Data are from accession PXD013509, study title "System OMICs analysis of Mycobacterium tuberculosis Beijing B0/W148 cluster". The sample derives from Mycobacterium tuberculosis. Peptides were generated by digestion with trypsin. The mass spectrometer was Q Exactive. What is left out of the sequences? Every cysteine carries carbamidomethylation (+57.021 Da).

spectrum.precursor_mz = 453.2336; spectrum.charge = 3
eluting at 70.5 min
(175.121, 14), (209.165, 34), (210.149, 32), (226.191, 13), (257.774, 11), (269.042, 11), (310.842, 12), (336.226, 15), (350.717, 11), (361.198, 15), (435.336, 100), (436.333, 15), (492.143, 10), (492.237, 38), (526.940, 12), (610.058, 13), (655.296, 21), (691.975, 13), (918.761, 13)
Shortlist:
#1 KWFQLYMWR: 0.99
Molecular formula: C68H92N16O12S
Calculated mass: 1356.6801 Da
Mass error: -0.9 ppm
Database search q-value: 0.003
Protein match: Putative L-lactate dehydrogenase (lldD, P9WND5)
Residues: 156-164
Observed mass: 1356.679 Da
Matched peaks:
175.121 → y1
361.198 → y2
492.237 → y3
655.296 → y4